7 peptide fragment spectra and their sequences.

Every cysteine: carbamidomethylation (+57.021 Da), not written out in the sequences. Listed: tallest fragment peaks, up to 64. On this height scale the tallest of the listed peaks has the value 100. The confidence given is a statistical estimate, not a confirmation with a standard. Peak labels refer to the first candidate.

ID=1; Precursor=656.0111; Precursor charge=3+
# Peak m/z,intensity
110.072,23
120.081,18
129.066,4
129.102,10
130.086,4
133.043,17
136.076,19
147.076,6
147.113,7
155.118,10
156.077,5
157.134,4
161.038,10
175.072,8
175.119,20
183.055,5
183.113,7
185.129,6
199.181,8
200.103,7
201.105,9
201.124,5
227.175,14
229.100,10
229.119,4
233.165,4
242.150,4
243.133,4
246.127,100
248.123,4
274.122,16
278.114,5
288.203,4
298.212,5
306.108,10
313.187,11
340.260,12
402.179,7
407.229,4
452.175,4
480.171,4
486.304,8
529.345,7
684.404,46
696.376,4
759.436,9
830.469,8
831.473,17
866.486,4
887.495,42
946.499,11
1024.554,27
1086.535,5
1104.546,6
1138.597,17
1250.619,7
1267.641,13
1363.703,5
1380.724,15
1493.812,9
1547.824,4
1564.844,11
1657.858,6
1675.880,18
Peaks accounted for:
y1 +R: 175.12
y2 +L: 288.20
y4 +LQ: 529.35
y6 +TE: 759.44
y7 +A: 830.47
y8 +G: 887.50
y9 +H: 1024.55
y10 +N: 1138.60
y11 +E: 1267.64
y12 +L: 1380.72
y13 +L: 1493.81
y14 +A: 1564.84
b2 +CI: 274.12
b3 +Q: 402.18
y7-NH3++: 407.23
y11-NH3: 1250.62
y12-NH3: 1363.70
y14-NH3: 1547.82
y15-NH3: 1675.88
a1: 133.04
a2: 246.13
internal-GA: 129.07
internal-AL-CO: 157.13
internal-AL: 185.13
internal-LL-CO: 199.18
internal-QA: 200.10
internal-LL: 227.18
internal-IQ: 242.15
internal-LE: 243.13
internal-ALL: 298.21
internal-IQA: 313.19
immonium H: 110.07
Suggested sequence: CIQALLENHGATELQLR
Conf.: 0.99
Calculated mass: 1965.0102 Da
Bond coverage: 13 of 16

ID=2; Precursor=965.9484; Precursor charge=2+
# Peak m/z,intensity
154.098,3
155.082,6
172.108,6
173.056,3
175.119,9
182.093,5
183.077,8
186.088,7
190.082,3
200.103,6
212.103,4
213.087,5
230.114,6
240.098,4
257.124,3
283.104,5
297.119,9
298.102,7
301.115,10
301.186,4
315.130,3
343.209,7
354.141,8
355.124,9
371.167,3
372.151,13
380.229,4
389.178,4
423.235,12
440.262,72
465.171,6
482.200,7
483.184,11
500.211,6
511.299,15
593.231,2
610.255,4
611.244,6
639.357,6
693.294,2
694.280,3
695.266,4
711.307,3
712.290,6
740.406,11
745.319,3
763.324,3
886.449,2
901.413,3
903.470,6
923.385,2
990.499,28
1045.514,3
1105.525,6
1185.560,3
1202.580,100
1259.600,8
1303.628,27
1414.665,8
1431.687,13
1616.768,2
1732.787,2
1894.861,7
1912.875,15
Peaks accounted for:
y1 +R: 175.12
y3 +PA: 343.21
y4 +P: 440.26
y5 +A: 511.30
y6 +Q: 639.36
y7 +T: 740.41
y8 +Y: 903.47
y9 +S: 990.50
y10 +D: 1105.53
y11 +P: 1202.58
y12 +T: 1303.63
y13 +Q: 1431.69
y15 +GQ: 1616.77
b2 +QA: 200.10
b3 +D: 315.13
b4 +G: 372.15
b5 +Q: 500.21
y4-NH3: 423.24
y8-NH3: 886.45
y11-NH3: 1185.56
y13-NH3: 1414.67
b2-H2O: 182.09
b2-NH3: 183.08
b3-H2O: 297.12
b3-NH3: 298.10
b4-H2O: 354.14
b4-NH3: 355.12
b5-H2O: 482.20
b5-NH3: 483.18
b6-H2O: 610.26
b6-NH3: 611.24
b7-H2O: 711.31
b7-NH3: 712.29
b9-H2O: 923.39
a2: 172.11
internal-DG: 173.06
internal-GQ: 186.09
internal-QT-H2O: 212.10
internal-PD: 213.09
internal-QT: 230.11
internal-QQ: 257.12
internal-DGQ: 301.12
Suggested sequence: QADGQQTPDSYTQAPPAR
Conf.: 0.99
Calculated mass: 1929.8817 Da
Bond coverage: 15 of 17

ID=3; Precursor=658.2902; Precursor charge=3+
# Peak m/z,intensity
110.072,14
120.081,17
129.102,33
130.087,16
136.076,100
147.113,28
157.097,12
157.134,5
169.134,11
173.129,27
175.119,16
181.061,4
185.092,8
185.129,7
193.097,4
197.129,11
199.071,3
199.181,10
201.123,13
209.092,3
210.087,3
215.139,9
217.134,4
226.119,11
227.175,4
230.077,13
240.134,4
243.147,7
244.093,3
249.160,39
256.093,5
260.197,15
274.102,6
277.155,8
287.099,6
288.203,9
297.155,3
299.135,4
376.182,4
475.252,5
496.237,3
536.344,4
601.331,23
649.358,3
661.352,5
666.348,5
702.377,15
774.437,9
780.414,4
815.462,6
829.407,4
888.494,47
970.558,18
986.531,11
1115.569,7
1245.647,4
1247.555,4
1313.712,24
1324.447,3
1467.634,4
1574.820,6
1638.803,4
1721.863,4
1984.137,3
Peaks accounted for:
y1 +K: 147.11
y2 +I: 260.20
y4 +YI: 536.34
y10: 1247.56
y12 +GY: 1467.63
b2 +LY: 277.16
y1-H2O: 129.10
y1-NH3: 130.09
a2: 249.16
internal-NDG: 287.10
immonium H: 110.07
immonium Y: 136.08
Suggested sequence: LYNDGYDDDNHDYIIK
Conf.: 0.90
Calculated mass: 1971.8487 Da
Bond coverage: 6 of 15

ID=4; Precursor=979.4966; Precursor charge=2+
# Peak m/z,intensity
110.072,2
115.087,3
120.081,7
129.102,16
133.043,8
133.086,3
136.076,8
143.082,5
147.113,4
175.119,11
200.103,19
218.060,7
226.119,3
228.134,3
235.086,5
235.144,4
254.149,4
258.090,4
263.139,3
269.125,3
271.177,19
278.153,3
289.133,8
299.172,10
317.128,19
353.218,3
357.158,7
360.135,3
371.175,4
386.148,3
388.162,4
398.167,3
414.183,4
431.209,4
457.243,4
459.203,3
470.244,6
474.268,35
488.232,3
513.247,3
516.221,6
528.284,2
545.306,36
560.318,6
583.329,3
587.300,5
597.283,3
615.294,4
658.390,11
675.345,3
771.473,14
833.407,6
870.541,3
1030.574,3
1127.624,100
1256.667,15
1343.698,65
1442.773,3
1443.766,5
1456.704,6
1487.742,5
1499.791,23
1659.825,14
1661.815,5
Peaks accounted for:
y1 +R: 175.12
y4 +PTT: 474.27
y5 +A: 545.31
y6 +I: 658.39
y7 +L: 771.47
y8 +V: 870.54
y9 +C: 1030.57
y10 +P: 1127.62
y11 +E: 1256.67
y12 +S: 1343.70
y13 +V: 1442.77
y14 +G: 1499.79
y15 +C: 1659.83
b2 +AA: 143.08
b3 +G: 200.10
b4 +V: 299.17
b5 +C: 459.20
b6 +G: 516.22
b7 +V: 615.29
y4-NH3: 457.24
b7-H2O: 597.28
a2: 115.09
a4: 271.18
a5: 431.21
a6: 488.23
a7: 587.30
internal-CG: 218.06
internal-AGV: 228.13
internal-PC: 258.09
internal-GVC: 317.13
internal-PCV: 357.16
internal-AGVC: 388.16
internal-PCVL: 470.24
internal-PCVLI: 583.33
immonium C(cam): 133.04
Suggested sequence: AAGVCGVSEPCVLIAPTTR
Conf.: 0.99
Calculated mass: 1956.9761 Da
Bond coverage: 15 of 18

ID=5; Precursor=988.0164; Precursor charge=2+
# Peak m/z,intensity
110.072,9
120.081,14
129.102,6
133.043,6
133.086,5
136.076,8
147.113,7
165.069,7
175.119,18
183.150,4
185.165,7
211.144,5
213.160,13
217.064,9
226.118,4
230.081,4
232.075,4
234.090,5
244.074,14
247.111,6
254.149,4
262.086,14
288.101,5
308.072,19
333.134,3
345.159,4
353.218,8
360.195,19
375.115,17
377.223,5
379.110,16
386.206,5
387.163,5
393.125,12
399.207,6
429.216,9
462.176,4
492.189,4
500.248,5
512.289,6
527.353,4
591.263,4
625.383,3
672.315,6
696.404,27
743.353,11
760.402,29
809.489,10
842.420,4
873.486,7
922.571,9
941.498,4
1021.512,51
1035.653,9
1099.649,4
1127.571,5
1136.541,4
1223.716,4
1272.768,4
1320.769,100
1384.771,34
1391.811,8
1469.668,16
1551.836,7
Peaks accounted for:
y1 +R: 175.12
y6: 760.40
y7 +L: 873.49
y9 +LL: 1099.65
y12 +PGM: 1384.77
b2 +IV: 213.16
b3 +M(+15.99): 360.20
b5 +CA: 591.26
y6-CH4SO: 696.40
y7-CH4SO: 809.49
y8-CH4SO: 922.57
y9-CH4SO: 1035.65
y11-CH4SO: 1223.72
y12-CH4SO: 1320.77
y13-CH4SO: 1391.81
y14-CH4SO: 1551.84
a2: 185.17
immonium C(cam): 133.04
Suggested sequence: IVM(+15.99)CAPGMLLLPVIM(+15.99)ER
Conf.: 0.90
Calculated mass: 1974.0175 Da
Bond coverage: 7 of 16

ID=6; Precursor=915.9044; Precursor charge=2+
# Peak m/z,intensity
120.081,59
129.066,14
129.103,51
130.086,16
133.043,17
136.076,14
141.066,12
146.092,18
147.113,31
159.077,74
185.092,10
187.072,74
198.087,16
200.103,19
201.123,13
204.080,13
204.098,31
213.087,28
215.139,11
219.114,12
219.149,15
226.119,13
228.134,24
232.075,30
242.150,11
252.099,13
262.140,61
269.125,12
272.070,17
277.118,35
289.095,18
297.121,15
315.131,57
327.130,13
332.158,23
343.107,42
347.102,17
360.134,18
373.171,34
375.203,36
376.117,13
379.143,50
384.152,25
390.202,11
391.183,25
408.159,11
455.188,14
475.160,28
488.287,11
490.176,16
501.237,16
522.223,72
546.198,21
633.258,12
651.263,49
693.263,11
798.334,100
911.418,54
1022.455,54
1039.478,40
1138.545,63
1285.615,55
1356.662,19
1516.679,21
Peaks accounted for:
y1 +K: 147.11
y2 +D: 262.14
y3 +E: 391.18
y4 +M: 522.22
y5 +E: 651.26
y6 +F: 798.33
y7 +I: 911.42
y8 +Q: 1039.48
y9 +V: 1138.55
y10 +F: 1285.62
y11 +A: 1356.66
y12 +C: 1516.68
b2 +DA: 187.07
b3 +Q: 315.13
b4 +C: 475.16
b5 +A: 546.20
b6 +F: 693.26
y1-H2O: 129.10
y1-NH3: 130.09
y3-H2O: 373.17
y5-H2O: 633.26
y8-NH3: 1022.46
b3-H2O: 297.12
a2: 159.08
internal-AQ: 200.10
internal-CA-CO: 204.08
internal-AF: 219.11
internal-VQ: 228.13
internal-CA: 232.08
internal-QI: 242.15
internal-FE: 277.12
internal-QC: 289.10
internal-AQC: 360.13
internal-FVQ: 375.20
internal-MED: 376.12
internal-CAF: 379.14
internal-IFE: 390.20
internal-FEM: 408.16
internal-FVQI: 488.29
immonium F: 120.08
immonium C(cam): 133.04
Suggested sequence: DAQCAFVQIFEMEDK
Conf.: 0.99
Calculated mass: 1829.7964 Da
Bond coverage: 13 of 14

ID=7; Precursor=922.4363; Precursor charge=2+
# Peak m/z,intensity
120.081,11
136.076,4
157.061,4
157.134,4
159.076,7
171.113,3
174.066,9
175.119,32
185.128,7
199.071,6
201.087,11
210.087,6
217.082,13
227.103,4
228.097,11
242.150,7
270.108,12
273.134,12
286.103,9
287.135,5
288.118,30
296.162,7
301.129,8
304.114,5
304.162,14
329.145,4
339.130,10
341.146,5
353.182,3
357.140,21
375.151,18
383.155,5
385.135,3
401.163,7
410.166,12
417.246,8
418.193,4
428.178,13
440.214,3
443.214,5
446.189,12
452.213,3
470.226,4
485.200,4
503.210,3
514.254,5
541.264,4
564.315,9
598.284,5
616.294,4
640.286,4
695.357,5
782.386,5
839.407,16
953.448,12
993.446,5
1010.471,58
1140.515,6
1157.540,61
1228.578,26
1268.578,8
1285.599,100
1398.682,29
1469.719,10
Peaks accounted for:
y1 +R: 175.12
y2 +E: 304.16
y3 +I: 417.25
y4 +F: 564.32
y5 +M: 695.36
y6 +S: 782.39
y7 +G: 839.41
y8 +N: 953.45
y9 +G: 1010.47
y10 +F: 1157.54
y11 +A: 1228.58
y12 +G: 1285.60
y13 +L: 1398.68
y14 +A: 1469.72
b2 +AS: 159.08
b4 +SE: 375.15
b5 +A: 446.19
b7 +LG: 616.29
y2-NH3: 287.14
y9-NH3: 993.45
y10-NH3: 1140.52
y12-NH3: 1268.58
b3-H2O: 228.10
b4-H2O: 357.14
b5-H2O: 428.18
b6-H2O: 541.26
b7-H2O: 598.28
a5: 418.19
internal-AL-CO: 157.13
internal-LG: 171.11
internal-AL: 185.13
internal-SE-H2O: 199.07
internal-EA: 201.09
internal-SE: 217.08
internal-ALG: 242.15
internal-SEA-H2O: 270.11
internal-SSE-H2O: 286.10
internal-SEA: 288.12
internal-SSE: 304.11
immonium F: 120.08
Suggested sequence: ASSEALGAFGNGSMFIER
Conf.: 0.98
Calculated mass: 1842.8570 Da
Bond coverage: 15 of 17

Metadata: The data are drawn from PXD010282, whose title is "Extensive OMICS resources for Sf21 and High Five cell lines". Species in the dataset: Spodoptera frugiperda and Trichoplusia ni. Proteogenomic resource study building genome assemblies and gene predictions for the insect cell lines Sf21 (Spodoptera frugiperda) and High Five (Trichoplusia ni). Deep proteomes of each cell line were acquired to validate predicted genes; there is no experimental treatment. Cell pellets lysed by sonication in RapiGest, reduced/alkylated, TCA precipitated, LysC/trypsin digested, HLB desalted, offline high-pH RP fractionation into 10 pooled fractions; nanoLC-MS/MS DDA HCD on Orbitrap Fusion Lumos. Protein cleavage by trypsin. Charge deconvolution was applied to those fragments whose charge was readable.